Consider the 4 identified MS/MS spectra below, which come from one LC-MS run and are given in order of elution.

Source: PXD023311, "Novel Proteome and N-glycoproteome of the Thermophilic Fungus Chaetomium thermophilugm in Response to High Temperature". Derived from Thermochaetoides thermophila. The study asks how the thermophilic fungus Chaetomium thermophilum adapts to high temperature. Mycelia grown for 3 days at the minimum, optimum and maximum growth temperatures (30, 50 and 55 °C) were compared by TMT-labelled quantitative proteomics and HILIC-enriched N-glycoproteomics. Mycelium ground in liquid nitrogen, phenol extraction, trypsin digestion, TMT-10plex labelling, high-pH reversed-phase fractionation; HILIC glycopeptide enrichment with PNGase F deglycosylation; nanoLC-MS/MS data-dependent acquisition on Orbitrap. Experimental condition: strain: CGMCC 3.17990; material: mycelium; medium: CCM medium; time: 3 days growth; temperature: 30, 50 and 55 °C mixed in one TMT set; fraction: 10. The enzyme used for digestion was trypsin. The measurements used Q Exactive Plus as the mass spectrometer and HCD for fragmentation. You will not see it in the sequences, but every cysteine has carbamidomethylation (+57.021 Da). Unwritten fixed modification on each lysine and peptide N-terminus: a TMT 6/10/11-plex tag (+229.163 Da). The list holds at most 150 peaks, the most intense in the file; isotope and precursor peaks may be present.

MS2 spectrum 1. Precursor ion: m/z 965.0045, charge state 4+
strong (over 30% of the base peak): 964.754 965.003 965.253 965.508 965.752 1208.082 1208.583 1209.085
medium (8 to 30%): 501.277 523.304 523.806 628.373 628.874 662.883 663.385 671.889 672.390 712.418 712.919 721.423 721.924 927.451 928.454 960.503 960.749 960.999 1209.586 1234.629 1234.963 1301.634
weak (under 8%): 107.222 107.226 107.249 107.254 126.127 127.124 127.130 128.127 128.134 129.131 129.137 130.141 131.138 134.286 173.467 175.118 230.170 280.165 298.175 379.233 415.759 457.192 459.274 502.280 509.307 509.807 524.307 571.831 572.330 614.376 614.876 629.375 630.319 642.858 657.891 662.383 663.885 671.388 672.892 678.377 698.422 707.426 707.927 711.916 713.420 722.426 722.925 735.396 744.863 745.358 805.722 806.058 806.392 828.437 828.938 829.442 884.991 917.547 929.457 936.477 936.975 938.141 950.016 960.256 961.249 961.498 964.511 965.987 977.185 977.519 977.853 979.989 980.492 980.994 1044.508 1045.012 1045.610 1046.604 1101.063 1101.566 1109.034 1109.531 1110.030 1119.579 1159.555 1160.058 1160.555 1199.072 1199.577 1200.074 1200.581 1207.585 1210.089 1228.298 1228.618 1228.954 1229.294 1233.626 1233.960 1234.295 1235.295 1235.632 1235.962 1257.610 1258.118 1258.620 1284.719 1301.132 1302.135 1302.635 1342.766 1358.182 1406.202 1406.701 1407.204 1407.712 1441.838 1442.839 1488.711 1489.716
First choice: NKESQPLSVPTEESSEWNAKPAEEPAASR isolated at M+1 99%
PTMs: only the fixed ones | Theoretical neutral mass: 3854.9895 Da | From protein: RNA polymerase II degradation factor 1 (CTHT_0035110, G0S6P4) | Location: 177-205 | Precursor neutral mass: 3855.989 Da (M+1 peak) | Order taken from the database: N1-E3, S15-E16, P21-E23, P25-S28
Marked peaks: 126.127 [tag reporter] | 127.124 [tag reporter] | 127.130 [tag reporter] | 128.127 [tag reporter] | 128.134 [tag reporter] | 129.131 [tag reporter] | 129.137 [tag reporter] | 130.141 [tag reporter] | 131.138 [tag reporter] | 175.118 [y1] | 230.170 [intact tag] | 280.165 [internal-PLS-H2O] | 298.175 [internal-PLS] | 415.759 [b3 2+] | 457.192 [internal-PTEE] | 459.274 [b4 2+] | 501.277 [y5] | 502.280 [y5 isotope] | 523.304 [b5 2+] | 523.806 [b5 2+ isotope] | 524.307 [b5 2+ 2nd isotope] | 571.831 [b6 2+] | 572.330 [b6 2+ isotope] | 628.373 [b7 2+] | 628.874 [b7 2+ isotope] | 629.375 [b7 2+ 2nd isotope] | 630.319 [y6] | 642.858 [y10 2+] | 662.883 [b8-H2O 2+] | 663.385 [b8-H2O 2+ isotope] | 663.885 [b8-H2O 2+ 2nd isotope] | 671.889 [b8 2+] | 672.390 [b8 2+ isotope] | 672.892 [b8 2+ 2nd isotope] | 678.377 [y11 2+] | 712.418 [b9-H2O 2+] | 712.919 [b9-H2O 2+ isotope] | 713.420 [b9-H2O 2+ 2nd isotope] | 721.423 [b9 2+] | 721.924 [b9 2+ isotope] | 722.426 [b9 2+ 2nd isotope] | 722.925 [b9 2+ 3rd isotope] | 735.396 [y12 2+] | 805.722 [y20 3+] | 806.058 [y20 3+ isotope] | 806.392 [y20 3+ 2nd isotope] | 828.437 [y13 2+] | 828.938 [y13 2+ isotope] | 829.442 [y13 2+ 2nd isotope] | 884.991 [b12 2+] | 917.547 [b4] | 927.451 [y9] | 928.454 [y9 isotope] | 929.457 [y9 2nd isotope] | 936.477 [y15 2+] | 936.975 [y15 2+ isotope] | 960.256 [prec-H2O 4+] | 960.503 [prec-NH3 4+] | 960.749 [prec-NH3 4+ isotope] | 960.999 [prec-NH3 4+ 2nd isotope] | 961.249 [prec-NH3 4+ 3rd isotope] | 964.754 [prec 4+] | 965.003 [prec 4+ isotope] | 965.253 [prec 4+ 2nd isotope] | 965.508 [prec 4+ 3rd isotope] | 977.185 [b20 3+] | 977.519 [b20 3+ isotope] | 977.853 [b20 3+ 2nd isotope] | 979.989 [y16 2+] | 980.492 [y16 2+ isotope] | 980.994 [y16 2+ 2nd isotope] | 1044.508 [y17 2+] | 1045.012 [y17 2+ isotope] | 1045.610 [b5] | 1046.604 [b5 isotope] | 1101.063 [b16 2+] | 1101.566 [b16 2+ isotope] | 1109.034 [y18 2+] | 1109.531 [y18 2+ isotope] | 1110.030 [y18 2+ 2nd isotope] | 1159.555 [y19 2+] | 1160.058 [y19 2+ isotope] | 1160.555 [y19 2+ 2nd isotope] | 1199.072 [y20-H2O 2+] | 1199.577 [y20-NH3 2+] | 1200.074 [y20-NH3 2+ isotope] | 1200.581 [y20-NH3 2+ 2nd isotope] | 1208.082 [y20 2+] | 1208.583 [y20 2+ isotope] | 1209.085 [y20 2+ 2nd isotope] | 1209.586 [y20 2+ 3rd isotope] | 1257.610 [y21 2+] | 1258.118 [y21 2+ isotope] | 1258.620 [y21 2+ 2nd isotope] | 1284.719 [y10] | 1301.132 [y22 2+] | 1301.634 [y22 2+ isotope] | 1302.135 [y22 2+ 2nd isotope] | 1302.635 [y22 2+ 3rd isotope] | 1342.766 [b8] | 1406.202 [y24 2+] | 1406.701 [y24 2+ isotope] | 1407.204 [y24 2+ 2nd isotope] | 1407.712 [y24 2+ 3rd isotope] | 1441.838 [b9] | 1442.839 [b9 isotope]

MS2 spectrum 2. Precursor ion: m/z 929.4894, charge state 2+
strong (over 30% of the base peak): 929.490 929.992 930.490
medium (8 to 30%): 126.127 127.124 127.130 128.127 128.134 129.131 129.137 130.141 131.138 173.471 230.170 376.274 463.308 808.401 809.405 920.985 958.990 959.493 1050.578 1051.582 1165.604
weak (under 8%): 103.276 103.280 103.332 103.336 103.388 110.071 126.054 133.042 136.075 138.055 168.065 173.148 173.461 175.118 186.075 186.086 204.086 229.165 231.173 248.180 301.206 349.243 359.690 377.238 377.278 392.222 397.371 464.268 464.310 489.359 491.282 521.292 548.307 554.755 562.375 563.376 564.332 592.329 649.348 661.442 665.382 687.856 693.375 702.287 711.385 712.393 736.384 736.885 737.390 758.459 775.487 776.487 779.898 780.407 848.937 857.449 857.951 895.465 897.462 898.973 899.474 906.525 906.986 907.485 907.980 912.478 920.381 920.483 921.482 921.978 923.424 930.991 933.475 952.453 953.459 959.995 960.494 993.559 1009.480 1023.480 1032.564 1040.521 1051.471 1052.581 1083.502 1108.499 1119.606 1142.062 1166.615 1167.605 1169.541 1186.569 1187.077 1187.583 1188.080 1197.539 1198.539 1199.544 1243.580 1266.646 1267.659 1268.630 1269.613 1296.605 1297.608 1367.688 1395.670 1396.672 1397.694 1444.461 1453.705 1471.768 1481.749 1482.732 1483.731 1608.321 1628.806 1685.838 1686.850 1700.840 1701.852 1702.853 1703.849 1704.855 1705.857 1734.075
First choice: FNTTN(+0.98)GSMNVVSK 99%
PTMs: deamidation on N5 | Theoretical neutral mass: 1856.9708 Da | From protein: Tr-type G domain-containing protein (CTHT_0037850, G0S877) | Location: 237-249 | Precursor neutral mass: 1856.964 Da | Order taken from the database: none
Marked peaks: 126.127 [tag reporter] | 127.124 [tag reporter] | 127.130 [tag reporter] | 128.127 [tag reporter] | 128.134 [tag reporter] | 129.131 [tag reporter] | 129.137 [tag reporter] | 130.141 [tag reporter] | 131.138 [tag reporter] | 230.170 [intact tag] | 231.173 [intact tag isotope] | 349.243 [a1] | 376.274 [y1] | 377.238 [b1] | 377.278 [y1 isotope] | 463.308 [y2] | 464.310 [y2 isotope] | 491.282 [b2] | 562.375 [y3] | 563.376 [y3 isotope] | 564.332 [a3] | 592.329 [b3] | 661.442 [y4] | 665.382 [a4] | 693.375 [b4] | 758.459 [y5-NH3] | 775.487 [y5] | 776.487 [y5 isotope] | 780.407 [a5] | 808.401 [b5] | 809.405 [b5 isotope] | 906.525 [y6] | 920.483 [prec-H2O 2+] | 920.985 [prec-NH3 2+] | 921.482 [prec-NH3 2+ isotope] | 921.978 [prec-NH3 2+ 2nd isotope] | 929.490 [prec 2+] | 929.992 [prec 2+ isotope] | 930.490 [prec 2+ 2nd isotope] | 930.991 [prec 2+ 3rd isotope] | 952.453 [b7] | 953.459 [b7 isotope] | 993.559 [y7] | 1032.564 [y8-H2O] | 1050.578 [y8] | 1051.582 [y8 isotope] | 1052.581 [y8 2nd isotope] | 1083.502 [b8] | 1165.604 [y9] | 1166.615 [y9 isotope] | 1169.541 [a9] | 1197.539 [b9] | 1198.539 [b9 isotope] | 1199.544 [b9 2nd isotope] | 1266.646 [y10] | 1267.659 [y10 isotope] | 1296.605 [b10] | 1297.608 [b10 isotope] | 1367.688 [y11] | 1395.670 [b11] | 1396.672 [b11 isotope] | 1481.749 [y12]

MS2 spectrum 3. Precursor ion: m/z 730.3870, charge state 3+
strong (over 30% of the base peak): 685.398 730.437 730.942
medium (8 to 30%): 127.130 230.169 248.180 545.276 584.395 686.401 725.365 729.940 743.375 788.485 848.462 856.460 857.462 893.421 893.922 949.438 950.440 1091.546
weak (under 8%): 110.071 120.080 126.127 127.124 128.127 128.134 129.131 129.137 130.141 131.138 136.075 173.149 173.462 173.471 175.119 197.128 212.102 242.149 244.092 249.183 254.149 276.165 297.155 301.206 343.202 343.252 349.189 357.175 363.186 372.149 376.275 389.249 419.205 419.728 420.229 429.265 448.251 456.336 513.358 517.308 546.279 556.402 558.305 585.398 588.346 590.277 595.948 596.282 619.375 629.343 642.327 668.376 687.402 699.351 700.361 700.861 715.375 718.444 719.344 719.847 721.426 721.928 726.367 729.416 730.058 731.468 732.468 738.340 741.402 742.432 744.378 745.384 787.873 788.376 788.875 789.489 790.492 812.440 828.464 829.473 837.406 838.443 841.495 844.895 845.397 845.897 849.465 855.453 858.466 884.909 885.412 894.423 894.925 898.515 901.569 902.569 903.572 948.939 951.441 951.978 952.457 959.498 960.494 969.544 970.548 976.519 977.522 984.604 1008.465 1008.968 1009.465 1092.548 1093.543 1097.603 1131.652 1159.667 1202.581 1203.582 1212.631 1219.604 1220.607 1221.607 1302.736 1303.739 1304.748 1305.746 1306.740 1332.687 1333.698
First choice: EADPTILQDQYPAQLTR isolated at M+1 98%
PTMs: only the fixed ones | Theoretical neutral mass: 2187.1375 Da | From protein: DNA replication licensing factor MCM7 (MCM7, G0SCH4) | Location: 169-185 | Precursor neutral mass: 2188.139 Da (M+1 peak) | Order taken from the database: E1-D3
Marked peaks: 126.127 [tag reporter] | 127.124 [tag reporter] | 127.130 [tag reporter] | 128.127 [tag reporter] | 128.134 [tag reporter] | 129.131 [tag reporter] | 129.137 [tag reporter] | 130.141 [tag reporter] | 131.138 [tag reporter] | 136.075 [immonium Y] | 175.119 [y1] | 230.169 [intact tag] | 242.149 [internal-LQ] | 244.092 [internal-QD] | 276.165 [y2] | 297.155 [internal-PAQ] | 343.202 [y6 2+] | 357.175 [internal-LQD] | 372.149 [internal-QDQ] | 389.249 [y3] | 517.308 [y4] | 545.276 [b3] | 546.279 [b3 isotope] | 588.346 [y5] | 642.327 [b4] | 668.376 [y6-NH3] | 685.398 [y6] | 686.401 [y6 isotope] | 687.402 [y6 2nd isotope] | 725.365 [b5-H2O] | 726.367 [b5-H2O isotope] | 743.375 [b5] | 744.378 [b5 isotope] | 745.384 [b5 2nd isotope] | 828.464 [a6] | 829.473 [a6 isotope] | 838.443 [b6-H2O] | 848.462 [y7] | 849.465 [y7 isotope] | 856.460 [b6] | 857.462 [b6 isotope] | 858.466 [b6 2nd isotope] | 959.498 [y8-NH3] | 960.494 [y8-NH3 isotope] | 969.544 [b7] | 970.548 [b7 isotope] | 976.519 [y8] | 977.522 [y8 isotope] | 1091.546 [y9] | 1092.548 [y9 isotope] | 1093.543 [y9 2nd isotope] | 1097.603 [b8] | 1202.581 [y10-NH3] | 1203.582 [y10-NH3 isotope] | 1212.631 [b9] | 1219.604 [y10] | 1220.607 [y10 isotope] | 1221.607 [y10 2nd isotope] | 1332.687 [y11] | 1333.698 [y11 isotope]

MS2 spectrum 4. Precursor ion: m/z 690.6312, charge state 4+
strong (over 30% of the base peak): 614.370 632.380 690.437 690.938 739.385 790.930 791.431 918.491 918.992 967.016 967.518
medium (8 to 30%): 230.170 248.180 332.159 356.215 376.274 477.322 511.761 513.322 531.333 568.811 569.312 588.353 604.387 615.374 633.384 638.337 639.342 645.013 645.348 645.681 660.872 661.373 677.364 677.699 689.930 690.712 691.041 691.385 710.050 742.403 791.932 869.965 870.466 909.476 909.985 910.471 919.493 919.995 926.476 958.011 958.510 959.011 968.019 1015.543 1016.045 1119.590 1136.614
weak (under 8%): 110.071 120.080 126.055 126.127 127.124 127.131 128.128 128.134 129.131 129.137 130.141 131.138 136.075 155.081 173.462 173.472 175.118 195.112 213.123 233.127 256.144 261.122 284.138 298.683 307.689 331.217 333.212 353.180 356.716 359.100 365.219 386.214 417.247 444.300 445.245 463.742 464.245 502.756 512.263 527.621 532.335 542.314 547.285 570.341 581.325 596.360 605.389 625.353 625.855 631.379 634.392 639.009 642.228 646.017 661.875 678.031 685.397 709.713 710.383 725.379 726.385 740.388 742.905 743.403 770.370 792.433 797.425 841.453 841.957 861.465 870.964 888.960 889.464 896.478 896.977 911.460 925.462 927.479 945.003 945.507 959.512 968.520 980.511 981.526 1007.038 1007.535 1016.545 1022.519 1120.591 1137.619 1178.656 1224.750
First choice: TISTPPPPGTPYALPIPGTERPNR isolated at M+1 99%
PTMs: only the fixed ones | Theoretical neutral mass: 2757.5017 Da | From protein: Long-chain fatty acid CoA ligase-like protein (CTHT_0008560, G0S032) | Location: 14-37 | Precursor neutral mass: 2758.496 Da (M+1 peak) | Order taken from the database: P15-I16, P17-E20, P22-N23
Marked peaks: 126.127 [tag reporter] | 127.124 [tag reporter] | 127.131 [tag reporter] | 128.128 [tag reporter] | 128.134 [tag reporter] | 129.131 [tag reporter] | 129.137 [tag reporter] | 130.141 [tag reporter] | 131.138 [tag reporter] | 136.075 [immonium Y] | 155.081 [internal-PG] | 175.118 [y1] | 195.112 [internal-PP] | 230.170 [intact tag] | 233.127 [internal-PY-CO] | 261.122 [internal-PY] | 331.217 [b1] | 332.159 [internal-PYA] | 353.180 [internal-PPGT] | 365.219 [internal-PIPG] | 386.214 [y3] | 444.300 [b2] | 445.245 [internal-PYAL] | 463.742 [y8 2+] | 464.245 [y8 2+ isotope] | 513.322 [b3-H2O] | 527.621 [y14 3+] | 531.333 [b3] | 532.335 [b3 isotope] | 542.314 [y4] | 547.285 [internal-PPPPGT] | 568.811 [y10 2+] | 569.312 [y10 2+ isotope] | 604.387 [a4] | 605.389 [a4 isotope] | 614.370 [b4-H2O] | 615.374 [b4-H2O isotope] | 625.353 [y11 2+] | 625.855 [y11 2+ isotope] | 632.380 [b4] | 633.384 [b4 isotope] | 634.392 [b4 2nd isotope] | 645.013 [y18 3+] | 645.348 [y18 3+ isotope] | 645.681 [y18 3+ 2nd isotope] | 646.017 [y18 3+ 3rd isotope] | 660.872 [y12 2+] | 661.373 [y12 2+ isotope] | 661.875 [y12 2+ 2nd isotope] | 677.364 [y19 3+] | 677.699 [y19 3+ isotope] | 678.031 [y19 3+ 2nd isotope] | 709.713 [y20 3+] | 710.050 [y20 3+ isotope] | 710.383 [y20 3+ 2nd isotope] | 742.403 [y13 2+] | 742.905 [y13 2+ isotope] | 743.403 [y13 2+ 2nd isotope] | 790.930 [y14 2+] | 791.431 [y14 2+ isotope] | 791.932 [y14 2+ 2nd isotope] | 792.433 [y14 2+ 3rd isotope] | 841.453 [y15 2+] | 841.957 [y15 2+ isotope] | 869.965 [y16 2+] | 870.466 [y16 2+ isotope] | 870.964 [y16 2+ 2nd isotope] | 918.491 [y17 2+] | 918.992 [y17 2+ isotope] | 919.493 [y17 2+ 2nd isotope] | 919.995 [y17 2+ 3rd isotope] | 926.476 [y8] | 927.479 [y8 isotope] | 958.011 [y18-H2O 2+] | 958.510 [y18-NH3 2+] | 959.011 [y18-NH3 2+ isotope] | 959.512 [y18-NH3 2+ 2nd isotope] | 967.016 [y18 2+] | 967.518 [y18 2+ isotope] | 968.019 [y18 2+ 2nd isotope] | 968.520 [y18 2+ 3rd isotope] | 1007.038 [y19-NH3 2+] | 1007.535 [y19-NH3 2+ isotope] | 1015.543 [y19 2+] | 1016.045 [y19 2+ isotope] | 1016.545 [y19 2+ 2nd isotope] | 1119.590 [y10-NH3] | 1120.591 [y10-NH3 isotope] | 1136.614 [y10] | 1137.619 [y10 isotope] | 1178.656 [b10]